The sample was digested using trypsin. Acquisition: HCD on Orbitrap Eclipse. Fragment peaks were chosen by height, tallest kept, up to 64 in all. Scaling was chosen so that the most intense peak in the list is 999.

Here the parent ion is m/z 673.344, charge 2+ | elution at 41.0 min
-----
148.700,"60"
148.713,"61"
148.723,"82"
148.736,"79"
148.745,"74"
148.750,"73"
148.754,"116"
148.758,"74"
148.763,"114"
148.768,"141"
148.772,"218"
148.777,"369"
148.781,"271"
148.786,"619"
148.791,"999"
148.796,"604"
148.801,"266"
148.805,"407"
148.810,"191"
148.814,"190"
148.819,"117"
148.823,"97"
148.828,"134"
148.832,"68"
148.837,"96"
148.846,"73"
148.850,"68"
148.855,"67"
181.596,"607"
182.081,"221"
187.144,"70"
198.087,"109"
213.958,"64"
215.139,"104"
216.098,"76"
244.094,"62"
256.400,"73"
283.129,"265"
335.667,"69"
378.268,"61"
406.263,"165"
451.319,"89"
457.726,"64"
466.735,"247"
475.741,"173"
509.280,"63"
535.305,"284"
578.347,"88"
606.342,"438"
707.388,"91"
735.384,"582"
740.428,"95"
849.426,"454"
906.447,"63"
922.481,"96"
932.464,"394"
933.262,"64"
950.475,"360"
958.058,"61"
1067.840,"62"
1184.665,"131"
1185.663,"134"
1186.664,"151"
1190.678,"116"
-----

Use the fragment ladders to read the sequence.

The precursor at m/z 673.344 with charge 2+ has a neutral mass of 1344.673 Da.

b series | from N-terminus | start H+ (1.007):
b1 406.263: +405.256 = T with the terminal +304.21
b2 535.305: +129.042 = E
b3 606.342: +71.037 = A
b4 735.384: +129.042 = E
b5 849.426: +114.042 = N
b6 950.475: +101.049 = T
Final b -> MH+ less water: 377.20 = a gap that this step does not resolve

So far the sequence reads [TMTpro]-TEAENT<377.20>, with masses in place of the unread parts.

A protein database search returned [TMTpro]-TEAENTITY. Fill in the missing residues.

377.20 = ITY (calculated 377.195)
Calculated mass 1344.673 Da; observed 1344.673 Da.

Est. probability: 99%
Assigned peaks: [(182.081, "y1 +Y"), (283.129, "y2 +T"), (406.263, "b1 +[TMTpro]-T"), (535.305, "b2 +E"), (606.342, "b3 +A"), (735.384, "b4 +E"), (849.426, "b5 +N"), (950.475, "b6 +T"), (932.464, "b6-H2O"), (378.268, "a1"), (578.347, "a3"), (707.388, "a4"), (922.481, "a6")]